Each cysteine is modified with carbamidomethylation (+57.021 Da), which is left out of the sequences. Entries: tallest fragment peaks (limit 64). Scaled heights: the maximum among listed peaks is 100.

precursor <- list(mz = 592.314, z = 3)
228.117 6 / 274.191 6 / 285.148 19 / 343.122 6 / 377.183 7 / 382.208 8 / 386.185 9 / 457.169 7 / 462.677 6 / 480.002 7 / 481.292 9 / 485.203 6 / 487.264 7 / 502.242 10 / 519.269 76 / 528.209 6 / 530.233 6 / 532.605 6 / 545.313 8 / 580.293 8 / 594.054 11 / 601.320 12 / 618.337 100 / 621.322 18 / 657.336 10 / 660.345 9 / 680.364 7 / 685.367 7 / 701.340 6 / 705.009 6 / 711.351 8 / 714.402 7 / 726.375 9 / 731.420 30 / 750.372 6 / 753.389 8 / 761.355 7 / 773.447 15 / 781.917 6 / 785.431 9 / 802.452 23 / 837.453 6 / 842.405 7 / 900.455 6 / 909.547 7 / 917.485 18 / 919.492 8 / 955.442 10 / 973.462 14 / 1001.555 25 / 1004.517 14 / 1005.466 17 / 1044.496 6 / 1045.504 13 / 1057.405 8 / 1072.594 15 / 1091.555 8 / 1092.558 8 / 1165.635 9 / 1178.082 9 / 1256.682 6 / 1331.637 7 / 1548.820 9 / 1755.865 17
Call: GGAVTLGQSSDALVNMVR
P(correct): 0.90
Modified residues: none; Cleavages seen: 8 of 17; Taxon: Flavobacterium johnsoniae; Measured neutral mass: 1773.920 Da; Stretches of unproven order: G1-Q8, N15-M16, V17-R18
Peak annotations:
y5 618.337
y4 519.269
y6 731.420
y7 802.452
y8 917.485
y9 1004.517
b11 973.462
y5-NH3 601.320
y4-NH3 502.242
b11-H2O 955.442
y7-NH3 785.431
y10 isotope 1092.558
b9-H2O 753.389
y10 1091.555
y6-NH3 714.402
y2 274.191
y8-NH3 900.455
b12 1044.496

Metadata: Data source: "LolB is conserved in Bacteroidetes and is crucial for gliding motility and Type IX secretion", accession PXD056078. The biological material was derived from Flavobacterium johnsoniae. Proteolysis was carried out with trypsin. Data were collected on timsTOF Pro.